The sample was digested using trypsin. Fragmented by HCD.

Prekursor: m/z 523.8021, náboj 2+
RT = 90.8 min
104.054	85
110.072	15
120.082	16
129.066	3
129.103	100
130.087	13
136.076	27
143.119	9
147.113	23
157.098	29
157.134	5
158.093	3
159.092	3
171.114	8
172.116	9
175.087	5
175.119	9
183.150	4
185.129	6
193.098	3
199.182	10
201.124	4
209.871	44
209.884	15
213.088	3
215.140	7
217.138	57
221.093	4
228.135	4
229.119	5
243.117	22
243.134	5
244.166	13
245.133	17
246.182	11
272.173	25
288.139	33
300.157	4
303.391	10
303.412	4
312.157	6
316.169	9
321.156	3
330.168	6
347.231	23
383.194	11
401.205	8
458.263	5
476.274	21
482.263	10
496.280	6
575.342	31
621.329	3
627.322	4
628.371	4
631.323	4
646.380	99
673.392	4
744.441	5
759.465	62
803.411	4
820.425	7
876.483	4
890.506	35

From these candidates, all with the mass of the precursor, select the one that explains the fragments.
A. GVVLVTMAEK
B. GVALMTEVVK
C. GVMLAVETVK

GVMLAVETVK, choice C. Matched b and y ions by option: 3 for A, 6 for B and 10 for C.

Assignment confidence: 0.99
Peak assignments: 147.113 -> y1; 246.182 -> y2; 347.231 -> y3; 476.274 -> y4; 575.342 -> y5; 646.380 -> y6; 759.465 -> y7; 890.506 -> y8; 157.098 -> b2; 288.139 -> b3; 130.087 -> y1-NH3; 458.263 -> y4-H2O; 628.371 -> y6-H2O; 129.103 -> a2; 143.119 -> int(AV-CO); 157.134 -> int(LA-CO); 171.114 -> int(AV); 185.129 -> int(LA); 201.124 -> int(TV); 217.138 -> int(ML-CO); 229.119 -> int(VE); 245.133 -> int(ML); 300.157 -> int(AVE); 312.157 -> int(VET-H2O); 316.169 -> int(MLA); 330.168 -> int(VET); 401.205 -> int(AVET); 104.054 -> Imm-M